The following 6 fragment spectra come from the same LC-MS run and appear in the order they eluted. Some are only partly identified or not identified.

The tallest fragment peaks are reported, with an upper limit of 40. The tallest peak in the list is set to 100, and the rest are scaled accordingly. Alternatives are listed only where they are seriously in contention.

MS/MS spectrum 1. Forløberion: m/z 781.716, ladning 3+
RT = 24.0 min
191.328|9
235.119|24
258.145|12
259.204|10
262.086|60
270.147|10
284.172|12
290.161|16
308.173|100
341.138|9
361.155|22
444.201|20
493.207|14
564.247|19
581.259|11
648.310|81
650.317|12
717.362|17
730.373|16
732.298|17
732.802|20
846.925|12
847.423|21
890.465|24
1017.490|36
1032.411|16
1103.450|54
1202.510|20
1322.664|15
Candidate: VAHPQ[Deamidated]DPHHSSEKPVIHC[Carbamidomethyl]HK via the M+2 peak (confidence 0.60) / VAHPQDPHHSSEKPVIHC[Carbamidomethyl]HK via the M+3 peak (confidence 0.30)
Either deamidation, or the instrument picked a heavier isotope.
Protein match: Actin-binding LIM protein 1 (Ablim1, Q8K4G5)
Location: 82-101
Ion assignments, taking the likeliest candidate: y2 at 284.172; y3 at 444.201; y4 at 581.259; y7 at 890.465; y14^2 at 846.925; y17^2 at 1017.490; b3 at 308.173; b3-18 at 290.161; y14^2 iso1 at 847.423

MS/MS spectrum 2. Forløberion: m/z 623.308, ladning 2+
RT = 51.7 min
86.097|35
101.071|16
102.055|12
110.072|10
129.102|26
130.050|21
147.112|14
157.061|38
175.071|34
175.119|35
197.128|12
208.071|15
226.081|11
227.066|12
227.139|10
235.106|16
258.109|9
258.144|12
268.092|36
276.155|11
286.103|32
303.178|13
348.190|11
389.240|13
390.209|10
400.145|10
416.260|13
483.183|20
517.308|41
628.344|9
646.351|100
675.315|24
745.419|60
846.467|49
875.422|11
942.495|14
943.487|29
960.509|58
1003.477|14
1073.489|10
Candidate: [Acetyl]-DQNTVETLQR (confidence 0.85)
Formula: C50H84N16O21
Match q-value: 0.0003
Protein match: Spectrin beta chain, non-erythrocytic 1 (Sptbn1, Q62261)
Location: 1835-1844
Ion assignments: y1 at 175.119; y2 at 303.178; y3 at 416.260; y4 at 517.308; y5 at 646.351; y6 at 745.419; y7 at 846.467; y8 at 960.509; b2 at 286.103; b3 at 400.145; y5-18 at 628.344; y8-18 at 942.495; y8-17 at 943.487; b2-18 at 268.092; b4-18 at 483.183; a1 at 130.050; a2 at 258.109; imm. L/I at 86.097; imm. Q at 101.071; imm. E at 102.055

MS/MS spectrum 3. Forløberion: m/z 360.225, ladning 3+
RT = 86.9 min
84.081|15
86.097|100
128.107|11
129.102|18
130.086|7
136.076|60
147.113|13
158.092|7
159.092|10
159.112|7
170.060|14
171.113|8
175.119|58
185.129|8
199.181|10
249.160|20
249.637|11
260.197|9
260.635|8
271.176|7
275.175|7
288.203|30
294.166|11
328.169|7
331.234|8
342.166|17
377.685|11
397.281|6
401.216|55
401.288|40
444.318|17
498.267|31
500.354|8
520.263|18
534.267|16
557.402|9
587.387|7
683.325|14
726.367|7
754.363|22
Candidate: [Acetyl]-IKIIAPPER (confidence 0.90)
Formula: C50H87N13O13
Ion assignments: y1 at 175.119; y3 at 401.216; y4 at 498.267; y4^2 at 249.637; b3 at 397.281; y1-17 at 158.092; a1 at 128.107; imm. K-17 at 84.081; imm. L/I at 86.097

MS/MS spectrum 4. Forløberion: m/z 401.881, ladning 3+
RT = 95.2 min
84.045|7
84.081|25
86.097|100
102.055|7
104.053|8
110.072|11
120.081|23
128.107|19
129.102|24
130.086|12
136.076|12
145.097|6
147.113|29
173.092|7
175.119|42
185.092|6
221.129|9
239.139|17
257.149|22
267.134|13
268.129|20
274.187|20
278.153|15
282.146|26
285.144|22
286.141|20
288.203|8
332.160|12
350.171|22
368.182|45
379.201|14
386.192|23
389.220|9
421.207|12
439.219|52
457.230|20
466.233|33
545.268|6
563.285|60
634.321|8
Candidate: [Acetyl]-EITALAPSTMK (confidence 0.90)
Formula: C52H90N12O18S
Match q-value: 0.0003
Ion assignments: y1 at 147.113; y2 at 278.153; y3 at 379.201; y4 at 466.233; y5 at 563.285; y5^2 at 282.146; y6 at 634.321; b2 at 285.144; b3 at 386.192; b4 at 457.230; y1-18 at 129.102; y1-17 at 130.086; b2-18 at 267.134; b3-18 at 368.182; b4-18 at 439.219; a2 at 257.149; internal-TA-28 at 145.097; internal-TA at 173.092; internal-PS at 185.092; internal-PST-18 at 268.129; internal-PST at 286.141; imm. E-18 at 84.045; imm. K-17 at 84.081; imm. L/I at 86.097; imm. E at 102.055; imm. M at 104.053

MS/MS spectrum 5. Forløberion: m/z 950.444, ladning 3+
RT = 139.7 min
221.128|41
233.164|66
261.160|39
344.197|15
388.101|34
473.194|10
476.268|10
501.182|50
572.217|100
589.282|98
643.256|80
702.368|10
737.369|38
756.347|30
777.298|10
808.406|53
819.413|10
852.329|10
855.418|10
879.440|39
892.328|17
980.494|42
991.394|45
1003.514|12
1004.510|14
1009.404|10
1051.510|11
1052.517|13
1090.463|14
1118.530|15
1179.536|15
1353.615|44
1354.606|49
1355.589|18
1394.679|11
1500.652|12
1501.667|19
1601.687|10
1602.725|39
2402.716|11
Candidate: no peptide assigned

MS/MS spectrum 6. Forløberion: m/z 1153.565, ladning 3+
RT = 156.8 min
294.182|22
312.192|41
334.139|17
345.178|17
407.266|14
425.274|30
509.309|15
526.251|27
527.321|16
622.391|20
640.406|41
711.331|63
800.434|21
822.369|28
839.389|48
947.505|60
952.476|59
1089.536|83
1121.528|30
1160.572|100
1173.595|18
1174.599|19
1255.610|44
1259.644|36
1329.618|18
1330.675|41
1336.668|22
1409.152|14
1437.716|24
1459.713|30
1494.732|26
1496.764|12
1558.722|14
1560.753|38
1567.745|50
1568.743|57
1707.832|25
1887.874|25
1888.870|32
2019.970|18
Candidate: KSPLTIC[Carbamidomethyl]FPEYTGPSAFTEAVAHIQGQYESK via the M+2 peak (confidence 0.99)
Formula: C156H234N38O49S
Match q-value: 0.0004
Protein match: Isoform Alpha-2 of Guanine nucleotide-binding protein G(o) subunit alpha (Gnao1, P18872-2)
Location: 281-311
Ion assignments: y4 at 526.251; y6 at 711.331; y7 at 839.389; y8 at 952.476; y9 at 1089.536; y10 at 1160.572; y11 at 1259.644; y12 at 1330.675; y13 at 1459.713; y14 at 1560.753; y15 at 1707.832; y19 at 2019.970; y23^2 at 1255.610; y25^2 at 1409.152; b5 at 527.321; b6 at 640.406; b7 at 800.434; b8 at 947.505; b10 at 1173.595; b11 at 1336.668; b12 at 1437.716; b13 at 1494.732; y3-18 at 345.178; y7-17 at 822.369; b5-18 at 509.309; b6-18 at 622.391; b6-17^2 at 312.192; internal-PLTI at 425.274; b10 iso1 at 1174.599

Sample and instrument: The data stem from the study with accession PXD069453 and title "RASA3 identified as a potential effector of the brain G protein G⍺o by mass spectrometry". Species of origin: Mus musculus. Whole brain lysate pretreated with GDP or GTPγS; anti-Gαo or control IgG crosslinked-bead IP; short SDS-PAGE gel plug, in-gel trypsin digestion; nanoACQUITY UPLC C18, Q Exactive Plus DDA HCD. Experimental condition: material: whole brain lysate immunoprecipitate; treatment: anti-Gαo IP, GTPγS; dose: 100 µM nucleotide; extract: gel plug in-gel tryptic digest. Proteins were cut into peptides with trypsin. The mass spectrometer used was Q Exactive Plus, with HCD as the fragmentation method.